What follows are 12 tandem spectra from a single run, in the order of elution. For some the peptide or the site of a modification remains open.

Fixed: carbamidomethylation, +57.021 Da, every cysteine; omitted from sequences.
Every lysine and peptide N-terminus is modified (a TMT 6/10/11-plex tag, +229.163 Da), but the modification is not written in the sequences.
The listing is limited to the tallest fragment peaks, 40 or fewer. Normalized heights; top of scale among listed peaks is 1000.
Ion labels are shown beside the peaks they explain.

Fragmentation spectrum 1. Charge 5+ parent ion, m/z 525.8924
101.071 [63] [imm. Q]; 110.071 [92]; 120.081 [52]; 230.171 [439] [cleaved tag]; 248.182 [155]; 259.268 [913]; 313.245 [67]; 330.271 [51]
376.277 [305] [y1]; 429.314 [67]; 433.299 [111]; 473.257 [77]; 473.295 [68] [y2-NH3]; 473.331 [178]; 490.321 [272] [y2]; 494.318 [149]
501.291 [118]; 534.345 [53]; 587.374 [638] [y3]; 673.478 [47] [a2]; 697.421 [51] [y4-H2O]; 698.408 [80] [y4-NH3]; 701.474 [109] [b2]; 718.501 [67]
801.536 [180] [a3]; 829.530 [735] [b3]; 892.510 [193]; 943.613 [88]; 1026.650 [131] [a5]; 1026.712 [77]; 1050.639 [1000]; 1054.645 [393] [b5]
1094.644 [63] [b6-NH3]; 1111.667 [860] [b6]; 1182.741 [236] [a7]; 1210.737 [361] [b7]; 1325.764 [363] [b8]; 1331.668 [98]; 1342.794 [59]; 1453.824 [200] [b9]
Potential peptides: {"NKQPQGVN(deam)QQSAGNQPNK": "90%", "NKQPQGVNQ(deam)QSAGNQPNK": "5%"}
Positional isomers that this scan does not fully resolve.
Elemental formula: C102[13C]12H188N31[15N]3O36
Bonds covered: 10 of 17
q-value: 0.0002
Residues whose order the peaks leave open: N1-K2, P4-Q5, Q10-Q15

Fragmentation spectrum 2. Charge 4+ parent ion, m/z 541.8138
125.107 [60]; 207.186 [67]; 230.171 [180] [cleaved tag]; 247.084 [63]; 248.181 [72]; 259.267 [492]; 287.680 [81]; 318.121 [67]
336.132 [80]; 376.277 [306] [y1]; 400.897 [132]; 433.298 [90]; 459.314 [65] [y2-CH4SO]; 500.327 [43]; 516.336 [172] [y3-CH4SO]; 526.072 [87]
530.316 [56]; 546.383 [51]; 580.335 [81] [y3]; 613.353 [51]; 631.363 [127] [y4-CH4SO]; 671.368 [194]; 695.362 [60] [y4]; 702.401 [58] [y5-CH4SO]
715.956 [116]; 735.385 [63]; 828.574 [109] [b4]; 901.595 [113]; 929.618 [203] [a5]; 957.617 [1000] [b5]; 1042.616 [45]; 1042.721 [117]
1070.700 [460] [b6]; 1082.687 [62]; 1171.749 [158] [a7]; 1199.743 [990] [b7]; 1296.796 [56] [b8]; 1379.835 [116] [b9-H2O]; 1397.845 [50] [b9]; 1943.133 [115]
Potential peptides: {"KLGAEIEPTADGM(ox)K with an M+1 precursor": "99%"}
Elemental formula: C86[13C]12H166N19[15N]3O29S
Bonds covered: 9 of 13
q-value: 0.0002
Residues whose order the peaks leave open: K1-A4, G12-M13

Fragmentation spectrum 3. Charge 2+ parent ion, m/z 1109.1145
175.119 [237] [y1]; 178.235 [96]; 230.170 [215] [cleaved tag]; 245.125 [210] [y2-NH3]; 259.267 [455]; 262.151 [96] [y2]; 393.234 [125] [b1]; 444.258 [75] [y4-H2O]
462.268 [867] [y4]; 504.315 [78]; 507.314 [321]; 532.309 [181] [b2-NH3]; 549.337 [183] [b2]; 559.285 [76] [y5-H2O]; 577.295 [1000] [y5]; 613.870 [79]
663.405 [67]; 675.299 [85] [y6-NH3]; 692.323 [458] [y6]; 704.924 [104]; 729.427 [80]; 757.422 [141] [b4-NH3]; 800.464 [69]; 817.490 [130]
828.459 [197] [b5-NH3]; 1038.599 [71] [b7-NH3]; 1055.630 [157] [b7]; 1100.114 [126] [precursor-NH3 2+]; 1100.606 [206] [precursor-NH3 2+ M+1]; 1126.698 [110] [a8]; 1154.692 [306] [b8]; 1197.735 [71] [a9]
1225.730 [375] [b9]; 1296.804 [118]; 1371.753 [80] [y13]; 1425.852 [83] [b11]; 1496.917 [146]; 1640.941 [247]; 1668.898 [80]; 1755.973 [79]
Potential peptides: {"YRPQAPIVAVTVN(deam)DSISR with an M+1 precursor": "90%"}
Elemental formula: C95[13C]4H163N26[15N]O30
Bonds covered: 12 of 17
Residues whose order the peaks leave open: P3-A5, P6-I7, V10-T11, S15-I16

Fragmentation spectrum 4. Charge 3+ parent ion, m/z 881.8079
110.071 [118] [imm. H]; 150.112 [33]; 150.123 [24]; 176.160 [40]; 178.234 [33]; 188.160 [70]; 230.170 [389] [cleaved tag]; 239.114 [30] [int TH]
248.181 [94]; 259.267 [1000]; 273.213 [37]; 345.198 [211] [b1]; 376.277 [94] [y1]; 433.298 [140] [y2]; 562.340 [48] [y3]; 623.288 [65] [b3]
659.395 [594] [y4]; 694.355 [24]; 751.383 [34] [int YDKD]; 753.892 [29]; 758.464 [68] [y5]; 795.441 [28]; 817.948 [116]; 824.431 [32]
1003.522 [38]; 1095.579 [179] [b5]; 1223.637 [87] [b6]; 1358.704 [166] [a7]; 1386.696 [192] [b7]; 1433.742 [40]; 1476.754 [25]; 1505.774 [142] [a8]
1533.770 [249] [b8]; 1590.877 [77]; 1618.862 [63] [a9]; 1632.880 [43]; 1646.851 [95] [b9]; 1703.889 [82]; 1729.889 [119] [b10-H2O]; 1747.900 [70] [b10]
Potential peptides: {"N(deam)YDKDQYFLTHVPEGK with an M+1 precursor": "90%"}
Elemental formula: C113[13C]12H187N24[15N]3O35
Bonds covered: 13 of 15
Residues whose order the peaks leave open: Y2-D3, K4-D5

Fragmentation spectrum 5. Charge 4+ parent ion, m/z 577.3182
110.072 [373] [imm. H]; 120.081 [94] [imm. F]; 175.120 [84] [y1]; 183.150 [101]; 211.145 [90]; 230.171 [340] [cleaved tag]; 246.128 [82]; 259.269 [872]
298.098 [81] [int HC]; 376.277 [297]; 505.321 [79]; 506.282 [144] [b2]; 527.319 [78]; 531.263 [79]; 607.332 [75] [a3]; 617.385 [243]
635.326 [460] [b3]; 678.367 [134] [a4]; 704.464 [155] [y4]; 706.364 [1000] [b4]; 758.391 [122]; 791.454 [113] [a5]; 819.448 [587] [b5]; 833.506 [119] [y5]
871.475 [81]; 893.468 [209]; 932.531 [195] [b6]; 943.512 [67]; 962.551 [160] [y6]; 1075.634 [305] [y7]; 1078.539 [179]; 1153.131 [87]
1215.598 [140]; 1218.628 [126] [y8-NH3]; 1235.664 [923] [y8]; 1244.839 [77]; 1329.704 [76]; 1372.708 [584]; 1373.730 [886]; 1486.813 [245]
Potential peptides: {"FEEAIIHCIEETAKR with an M+2 precursor": "99%"}
Elemental formula: C96[13C]8H168N24[15N]2O30S
Bonds covered: 11 of 14
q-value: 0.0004
Residues whose order the peaks leave open: F1-E2, T12-K14

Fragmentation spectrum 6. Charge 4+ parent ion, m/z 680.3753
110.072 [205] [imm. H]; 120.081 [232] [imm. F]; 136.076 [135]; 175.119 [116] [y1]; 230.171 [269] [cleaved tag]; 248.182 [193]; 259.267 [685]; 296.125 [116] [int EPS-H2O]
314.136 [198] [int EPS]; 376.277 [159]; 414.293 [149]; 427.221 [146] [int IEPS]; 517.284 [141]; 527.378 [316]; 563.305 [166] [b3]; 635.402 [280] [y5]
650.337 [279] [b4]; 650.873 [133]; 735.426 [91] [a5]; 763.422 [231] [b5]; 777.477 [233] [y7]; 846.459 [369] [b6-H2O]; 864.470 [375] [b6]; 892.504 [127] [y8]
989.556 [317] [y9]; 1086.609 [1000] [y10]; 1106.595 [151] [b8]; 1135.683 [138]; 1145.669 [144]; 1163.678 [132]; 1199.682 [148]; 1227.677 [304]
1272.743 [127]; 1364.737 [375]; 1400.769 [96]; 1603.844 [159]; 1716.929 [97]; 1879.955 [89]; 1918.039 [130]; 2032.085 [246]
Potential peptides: {"FGESLTIEPSEIVPPDAAPILHR with an M+1 precursor": "99%"}
Elemental formula: C121[13C]4H198N29[15N]O37
Bonds covered: 11 of 22
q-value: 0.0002
Residues whose order the peaks leave open: F1-E3, I7-E8, P9-V13, P19-H22

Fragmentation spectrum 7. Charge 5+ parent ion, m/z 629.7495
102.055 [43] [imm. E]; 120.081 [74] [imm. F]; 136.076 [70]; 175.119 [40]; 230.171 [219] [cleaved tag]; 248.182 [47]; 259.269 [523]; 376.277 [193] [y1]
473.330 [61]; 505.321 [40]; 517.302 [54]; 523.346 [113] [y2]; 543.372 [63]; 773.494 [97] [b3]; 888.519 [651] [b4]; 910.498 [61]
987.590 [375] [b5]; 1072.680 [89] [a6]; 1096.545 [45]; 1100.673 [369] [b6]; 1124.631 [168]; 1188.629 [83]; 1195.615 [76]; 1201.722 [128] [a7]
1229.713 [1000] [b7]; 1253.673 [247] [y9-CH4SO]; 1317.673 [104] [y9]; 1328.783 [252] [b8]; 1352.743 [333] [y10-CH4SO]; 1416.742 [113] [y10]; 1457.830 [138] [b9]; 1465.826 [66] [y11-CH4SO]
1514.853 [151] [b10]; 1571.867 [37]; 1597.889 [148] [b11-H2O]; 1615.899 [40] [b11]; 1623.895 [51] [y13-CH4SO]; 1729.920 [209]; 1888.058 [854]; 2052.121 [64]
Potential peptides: {"AKDDVIEVEGTIVETLPNAM(ox)FK and a sodium ion in place of a proton (+21.982 Da), position not fixed by the fragments": "90%"}

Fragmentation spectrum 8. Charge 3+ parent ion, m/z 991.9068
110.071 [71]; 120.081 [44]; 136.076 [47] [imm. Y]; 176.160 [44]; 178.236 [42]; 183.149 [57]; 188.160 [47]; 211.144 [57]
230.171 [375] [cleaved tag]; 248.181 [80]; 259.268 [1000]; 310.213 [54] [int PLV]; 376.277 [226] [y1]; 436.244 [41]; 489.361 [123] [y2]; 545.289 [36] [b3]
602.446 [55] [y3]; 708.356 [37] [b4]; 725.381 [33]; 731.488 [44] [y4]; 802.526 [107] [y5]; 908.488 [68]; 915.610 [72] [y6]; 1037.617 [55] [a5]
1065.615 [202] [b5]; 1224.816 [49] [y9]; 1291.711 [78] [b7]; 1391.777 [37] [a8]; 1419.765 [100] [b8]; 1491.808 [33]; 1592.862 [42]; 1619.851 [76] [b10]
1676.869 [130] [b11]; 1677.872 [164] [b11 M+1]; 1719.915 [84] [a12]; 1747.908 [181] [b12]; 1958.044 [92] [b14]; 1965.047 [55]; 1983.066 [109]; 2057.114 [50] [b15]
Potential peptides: {"SNNYKPEQAEGAPLVIAEILK with an M+2 precursor": "99%"}
Elemental formula: C126[13C]12H226N29[15N]3O39
Bonds covered: 15 of 20
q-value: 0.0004
Residues whose order the peaks leave open: S1-N3, P6-E7, A9-E10, P13-L14

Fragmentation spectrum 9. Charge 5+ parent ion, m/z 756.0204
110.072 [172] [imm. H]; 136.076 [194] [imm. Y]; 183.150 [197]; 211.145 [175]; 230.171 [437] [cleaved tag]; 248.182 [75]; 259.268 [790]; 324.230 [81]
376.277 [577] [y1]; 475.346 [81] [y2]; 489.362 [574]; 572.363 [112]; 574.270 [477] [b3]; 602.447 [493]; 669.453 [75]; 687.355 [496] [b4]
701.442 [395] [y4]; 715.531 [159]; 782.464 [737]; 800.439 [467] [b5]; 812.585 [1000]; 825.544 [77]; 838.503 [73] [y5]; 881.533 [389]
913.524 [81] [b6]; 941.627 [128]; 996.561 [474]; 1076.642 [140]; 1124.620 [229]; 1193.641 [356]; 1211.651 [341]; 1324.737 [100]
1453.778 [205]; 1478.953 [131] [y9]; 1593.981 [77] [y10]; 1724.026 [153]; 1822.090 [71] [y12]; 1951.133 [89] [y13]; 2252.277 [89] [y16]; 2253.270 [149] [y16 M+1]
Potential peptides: {"NDDIIISSGYTIGPFEVEDALVKHPEVK with an M+3 precursor": "90%"}
Elemental formula: C163[13C]12H277N36[15N]3O52
Bonds covered: 13 of 27
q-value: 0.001
Residues whose order the peaks leave open: N1-D3, S7-I12, G13-F15, V17-E18, A20-K23, P25-E26

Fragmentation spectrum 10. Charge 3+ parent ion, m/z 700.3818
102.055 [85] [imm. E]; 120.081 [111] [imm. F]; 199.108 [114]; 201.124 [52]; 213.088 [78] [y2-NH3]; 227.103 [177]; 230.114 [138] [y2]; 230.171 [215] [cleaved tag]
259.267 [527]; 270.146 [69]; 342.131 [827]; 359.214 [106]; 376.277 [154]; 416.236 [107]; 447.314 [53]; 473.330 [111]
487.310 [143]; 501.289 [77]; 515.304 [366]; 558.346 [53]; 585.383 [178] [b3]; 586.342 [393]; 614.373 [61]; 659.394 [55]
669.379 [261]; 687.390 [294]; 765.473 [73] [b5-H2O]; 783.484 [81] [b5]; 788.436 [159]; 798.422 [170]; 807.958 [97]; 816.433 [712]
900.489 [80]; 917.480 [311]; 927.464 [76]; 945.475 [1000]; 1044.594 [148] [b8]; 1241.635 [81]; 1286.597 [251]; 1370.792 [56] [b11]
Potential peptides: {"LLEPTFGGVNLEDIAAPN": "85%", "anything else": "15%"}
Elemental formula: C92[13C]4H152N21[15N]O30
Bonds covered: 5 of 17
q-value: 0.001
Residues whose order the peaks leave open: L1-E3, P4-T5, F6-G8, V9-L11, E12-A16, P17-N18

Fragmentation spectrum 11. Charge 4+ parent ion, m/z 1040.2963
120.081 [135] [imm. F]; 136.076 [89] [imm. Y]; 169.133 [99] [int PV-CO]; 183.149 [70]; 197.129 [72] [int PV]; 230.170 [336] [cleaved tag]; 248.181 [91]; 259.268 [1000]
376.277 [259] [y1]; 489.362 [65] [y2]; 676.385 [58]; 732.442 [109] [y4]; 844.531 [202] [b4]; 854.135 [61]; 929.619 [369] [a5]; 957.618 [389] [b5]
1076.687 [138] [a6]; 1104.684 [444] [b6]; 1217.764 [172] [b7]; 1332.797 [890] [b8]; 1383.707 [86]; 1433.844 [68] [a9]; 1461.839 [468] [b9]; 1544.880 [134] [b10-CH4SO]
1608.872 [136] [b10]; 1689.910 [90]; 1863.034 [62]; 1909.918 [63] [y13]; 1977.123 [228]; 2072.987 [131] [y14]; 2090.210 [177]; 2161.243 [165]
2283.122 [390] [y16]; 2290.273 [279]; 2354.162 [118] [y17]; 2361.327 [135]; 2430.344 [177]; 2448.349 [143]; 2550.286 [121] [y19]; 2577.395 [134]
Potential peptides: {"KAEGIFIDEM(ox)PVAPIYFYTDTWVQDENLK plus a sodium ion in place of a proton (+21.982 Da), site not determined": "90%"}

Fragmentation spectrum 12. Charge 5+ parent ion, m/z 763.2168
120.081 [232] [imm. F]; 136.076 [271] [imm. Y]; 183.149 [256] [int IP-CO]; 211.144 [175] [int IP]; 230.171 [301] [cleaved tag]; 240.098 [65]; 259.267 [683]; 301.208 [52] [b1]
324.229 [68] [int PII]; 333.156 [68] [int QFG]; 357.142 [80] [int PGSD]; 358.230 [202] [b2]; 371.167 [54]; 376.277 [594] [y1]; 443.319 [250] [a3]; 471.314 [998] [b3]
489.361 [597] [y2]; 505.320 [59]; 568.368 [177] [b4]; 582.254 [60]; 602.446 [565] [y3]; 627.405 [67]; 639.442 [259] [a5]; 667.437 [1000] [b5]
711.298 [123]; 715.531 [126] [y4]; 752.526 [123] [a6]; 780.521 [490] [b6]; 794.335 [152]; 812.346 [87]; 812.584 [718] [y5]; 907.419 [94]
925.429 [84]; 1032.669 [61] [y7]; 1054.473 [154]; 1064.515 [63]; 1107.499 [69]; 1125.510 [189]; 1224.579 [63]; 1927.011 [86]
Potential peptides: {"AGIPVIPGSDGPAETLEAVEQFGQAN(deam)GYPIIIK with an M+1 precursor": "75%", "anything else": "25%"}

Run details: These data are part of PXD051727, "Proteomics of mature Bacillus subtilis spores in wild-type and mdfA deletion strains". The sample is from Bacillus subtilis PY79. Spores lysed in 8 M urea, reduced with TCEP, alkylated with chloroacetamide, digested with LysC and trypsin, C18 desalted, TMT10plex labelled, high-pH reversed-phase fractionated into 8 fractions; nano-UPLC C18 with Orbitrap Fusion Lumos HCD data-dependent acquisition. The sample: strain: PY79; material: mature spores; extract: high pH reversed-phase peptide fraction; fraction: 4. enzyme=trypsin.